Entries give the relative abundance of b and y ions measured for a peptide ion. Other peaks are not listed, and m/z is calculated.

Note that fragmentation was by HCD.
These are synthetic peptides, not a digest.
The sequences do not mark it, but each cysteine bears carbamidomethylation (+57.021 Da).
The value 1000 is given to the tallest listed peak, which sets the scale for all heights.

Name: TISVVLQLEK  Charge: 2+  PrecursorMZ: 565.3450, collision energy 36
	(147.11 130) y1
	(215.14 560) b2
	(276.16 110) y2
	(302.17 130) b3
	(365.23 20) y6 2+
	(389.24 360) y3
	(401.24 20) b4
	(517.30 250) y4
	(630.38 430) y5
	(729.45 430) y6
	(828.52 130) y7
	(915.55 1000) y8

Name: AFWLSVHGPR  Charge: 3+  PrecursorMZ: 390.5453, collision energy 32
	(175.12 100) y1
	(219.11 100) b2
	(233.63 280) y4 2+
	(272.17 480) y2
	(283.16 40) y5 2+
	(326.68 160) y6 2+
	(329.19 440) y3
	(383.22 200) y7 2+
	(466.25 410) y4
	(476.26 60) y8 2+
	(565.32 170) y5
	(652.35 1000) y6
	(765.44 390) y7
	(951.52 10) y8

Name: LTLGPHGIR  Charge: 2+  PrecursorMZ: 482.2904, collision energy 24
	(175.12 10) y1
	(215.14 60) b2
	(290.17 20) y5 2+
	(318.68 50) y6 2+
	(345.22 20) y3
	(375.22 180) y7 2+
	(385.24 10) b4
	(425.75 110) y8 2+
	(482.28 1000) y4
	(579.34 60) y5
	(636.36 120) y6
	(749.44 110) y7
	(850.49 20) y8

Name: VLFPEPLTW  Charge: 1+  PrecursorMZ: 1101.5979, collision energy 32
	(205.10 80) y1
	(213.16 270) b2
	(306.14 770) y2
	(360.23 80) b3
	(419.23 70) y3
	(457.28 40) b4
	(516.28 1000) y4
	(586.32 30) b5
	(645.32 30) y5
	(683.38 20) b6
	(742.38 230) y6
	(796.46 20) b7
	(889.45 100) y7

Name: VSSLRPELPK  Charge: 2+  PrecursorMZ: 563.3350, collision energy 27
	(147.11 70) y1
	(187.11 90) b2
	(244.17 1000) y2
	(357.25 170) y3
	(426.77 20) y7 2+
	(441.76 50) b8 2+
	(470.28 90) y8 2+
	(490.28 70) b9 2+
	(513.80 190) y9 2+
	(543.32 90) b5
	(583.34 90) y5
	(739.45 40) y6
	(769.42 340) b7
	(852.53 20) y7
	(882.50 990) b8
	(939.56 100) y8
	(1026.59 110) y9

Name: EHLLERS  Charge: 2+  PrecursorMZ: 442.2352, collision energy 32
	(262.15 90) y2
	(267.11 380) b2
	(377.71 340) y6 2+
	(380.19 110) b3
	(389.71 40) b6 2+
	(391.19 170) y3
	(504.28 640) y4
	(617.36 1000) y5
	(754.42 20) y6

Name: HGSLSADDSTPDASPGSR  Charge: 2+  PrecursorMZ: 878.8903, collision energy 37
	(175.12 150) y1
	(195.09 1000) b2
	(282.12 320) b3
	(395.20 150) b4
	(416.23 320) y4
	(503.26 150) y5
	(574.29 820) y6
	(668.30 110) b7
	(786.37 300) y8
	(974.45 350) y10
	(1089.48 220) y11
	(1204.51 110) y12
	(1275.54 110) y13
	(1362.58 250) y14
	(1475.66 110) y15
	(1562.69 160) y16
	(1619.71 100) y17

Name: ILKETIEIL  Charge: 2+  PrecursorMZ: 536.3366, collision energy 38
	(132.10 1000) y1
	(227.18 180) b2
	(245.19 540) y2
	(293.18 20) b5 2+
	(349.73 10) b6 2+
	(355.27 110) b3
	(414.25 10) b7 2+
	(484.31 410) b4
	(585.36 400) b5
	(698.44 260) b6
	(827.49 390) b7
	(845.50 60) y7
	(940.57 40) b8
	(958.58 10) y8

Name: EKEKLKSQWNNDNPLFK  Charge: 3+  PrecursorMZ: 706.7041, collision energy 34
	(147.11 590) y1
	(258.14 180) b2
	(294.18 1000) y2
	(387.19 260) b3
	(407.27 110) y3
	(422.25 40) b7 2+
	(504.32 580) y4
	(515.28 70) b4
	(579.32 50) b9 2+
	(618.36 270) y5
	(628.37 80) b5
	(636.34 20) b10 2+
	(693.36 30) b11 2+
	(733.39 220) y6
	(745.87 130) y12 2+
	(750.88 170) b12 2+
	(756.46 60) b6
	(802.41 120) y13 2+
	(807.90 460) b13 2+
	(843.49 40) b7
	(847.43 340) y7
	(856.42 60) b14 2+
	(866.46 140) y14 2+
	(912.97 30) b15 2+
	(930.98 160) y15 2+
	(961.47 370) y8
	(971.55 50) b8
	(986.50 40) b16 2+
	(1147.55 170) y9
	(1157.63 30) b9
	(1275.61 30) y10
	(1362.64 100) y11
	(1490.74 30) y12

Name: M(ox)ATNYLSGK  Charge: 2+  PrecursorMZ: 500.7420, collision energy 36
	(147.11 240) y1
	(204.13 420) y2
	(219.08 340) b2
	(291.17 1000) y3
	(320.13 50) b3
	(404.25 380) y4
	(434.17 20) b4
	(567.31 230) y5
	(597.23 40) b5
	(681.36 250) y6
	(782.40 300) y7
	(853.44 120) y8

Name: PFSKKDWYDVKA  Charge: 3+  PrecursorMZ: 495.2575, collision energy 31
	(218.15 640) y2
	(245.13 490) b2
	(294.68 80) b5 2+
	(317.22 650) y3
	(332.16 100) b3
	(352.19 170) b6 2+
	(432.25 180) y4
	(445.23 150) b7 2+
	(460.26 70) b4
	(512.76 220) y8 2+
	(526.76 160) b8 2+
	(576.81 110) y9 2+
	(584.28 1000) b9 2+
	(595.31 200) y5
	(620.32 490) y10 2+
	(633.81 210) b10 2+
	(693.86 470) y11 2+
	(703.38 100) b6
	(781.39 130) y6
	(889.46 60) b7
	(896.41 150) y7
	(1024.51 130) y8
	(1052.52 110) b8
	(1167.55 90) b9

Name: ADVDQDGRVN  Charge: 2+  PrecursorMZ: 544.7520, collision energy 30
	(133.06 120) y1
	(187.07 430) b2
	(232.13 60) y2
	(286.14 460) b3
	(344.67 60) y6 2+
	(388.23 40) y3
	(401.17 120) b4
	(445.25 380) y4
	(451.72 80) y8 2+
	(529.23 30) b5
	(560.28 500) y5
	(688.34 440) y6
	(803.36 1000) y7
	(857.37 90) b8
	(902.43 210) y8
	(956.44 40) b9